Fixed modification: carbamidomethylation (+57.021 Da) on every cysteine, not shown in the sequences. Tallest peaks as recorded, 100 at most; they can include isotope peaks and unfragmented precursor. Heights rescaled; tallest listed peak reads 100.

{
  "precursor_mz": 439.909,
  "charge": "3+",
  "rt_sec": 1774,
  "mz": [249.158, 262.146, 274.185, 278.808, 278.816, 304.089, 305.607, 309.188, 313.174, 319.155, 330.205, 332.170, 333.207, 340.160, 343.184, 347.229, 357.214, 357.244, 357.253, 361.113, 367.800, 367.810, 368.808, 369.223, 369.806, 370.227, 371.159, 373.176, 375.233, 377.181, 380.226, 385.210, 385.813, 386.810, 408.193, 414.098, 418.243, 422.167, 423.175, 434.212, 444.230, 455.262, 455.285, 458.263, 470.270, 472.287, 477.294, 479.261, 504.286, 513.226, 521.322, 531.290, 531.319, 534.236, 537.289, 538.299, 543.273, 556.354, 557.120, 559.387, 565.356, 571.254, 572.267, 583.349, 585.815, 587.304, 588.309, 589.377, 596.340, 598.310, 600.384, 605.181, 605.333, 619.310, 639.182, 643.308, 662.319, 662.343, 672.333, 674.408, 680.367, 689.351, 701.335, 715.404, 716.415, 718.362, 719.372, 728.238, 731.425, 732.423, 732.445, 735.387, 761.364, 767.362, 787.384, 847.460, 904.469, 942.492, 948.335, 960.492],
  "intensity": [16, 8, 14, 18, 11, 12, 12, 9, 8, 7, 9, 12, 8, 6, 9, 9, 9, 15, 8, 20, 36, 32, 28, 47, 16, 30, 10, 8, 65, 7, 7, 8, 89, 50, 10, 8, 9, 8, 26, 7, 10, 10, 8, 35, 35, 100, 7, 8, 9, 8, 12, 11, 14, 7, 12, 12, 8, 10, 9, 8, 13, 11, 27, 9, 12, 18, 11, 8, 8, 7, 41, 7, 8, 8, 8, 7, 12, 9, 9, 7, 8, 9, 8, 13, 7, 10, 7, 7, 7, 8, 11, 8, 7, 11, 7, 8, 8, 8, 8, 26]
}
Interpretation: FPLGGMDKPTVR
Confidence in the match: strong, 90%
Competing matches: -
Mods: none
Explained intensity: 22%
Backbone bonds with an ion: 8 of 11
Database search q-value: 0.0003
Precursor neutral mass: 1316.705 Da
Residues the ladder does not order: G4-M6, V11-R12
Fragment assignments:
  274.185 y(2)
  361.113 int GGMD
  375.233 y(3)
  455.262 y(4)-NH3
  472.287 y(4)
  537.289 y(10)^2+
  571.254 int PLGGMD
  583.349 y(5)-NH3
  585.815 y(11)^2+
  600.384 y(5)
  715.404 y(6)
  960.492 y(9)

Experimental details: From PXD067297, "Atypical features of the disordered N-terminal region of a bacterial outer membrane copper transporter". Species sampled: Caulobacter vibrioides NA1000. Sample conditions: strain: NA1000; medium: PYE. Protease for the digest: trypsin. Recorded on timsTOF Pro.